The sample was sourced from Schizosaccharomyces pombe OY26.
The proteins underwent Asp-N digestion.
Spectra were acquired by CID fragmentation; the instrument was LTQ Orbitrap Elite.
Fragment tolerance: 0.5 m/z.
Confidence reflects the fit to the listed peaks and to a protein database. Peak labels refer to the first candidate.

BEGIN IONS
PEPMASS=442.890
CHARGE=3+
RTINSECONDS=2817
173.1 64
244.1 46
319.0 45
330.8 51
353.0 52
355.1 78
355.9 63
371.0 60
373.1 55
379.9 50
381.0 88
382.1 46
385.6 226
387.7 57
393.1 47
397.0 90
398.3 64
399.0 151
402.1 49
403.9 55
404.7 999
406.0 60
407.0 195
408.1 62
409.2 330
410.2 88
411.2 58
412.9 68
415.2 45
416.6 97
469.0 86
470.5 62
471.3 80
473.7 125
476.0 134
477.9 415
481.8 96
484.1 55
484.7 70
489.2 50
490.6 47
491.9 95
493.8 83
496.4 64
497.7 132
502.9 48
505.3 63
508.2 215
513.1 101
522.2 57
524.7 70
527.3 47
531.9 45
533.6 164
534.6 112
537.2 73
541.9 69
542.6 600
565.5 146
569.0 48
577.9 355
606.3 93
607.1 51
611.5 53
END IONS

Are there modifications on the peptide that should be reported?
No modification to report.

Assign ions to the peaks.
| m/z | ion |
|---|---|
| 409.2 | y3 |
| 537.2 | y4 |
| 477.9 | y7(2+) |
| 542.6 | y8(2+) |
| 577.9 | y9(2+) |
| 606.3 | y10(2+) |
| 404.7 | y10(3+) |
| 173.1 | b2 |
| 373.1 | b4 |
| 533.6 | b9(2+) or y8-18(2+) |
| 410.2 | y3 iso1 |

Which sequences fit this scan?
{"DGAENRFKFSR": "99%"}

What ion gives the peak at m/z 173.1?
The signal at m/z 173.1 is annotated b2: the first 2 residues (DG), charge 1+.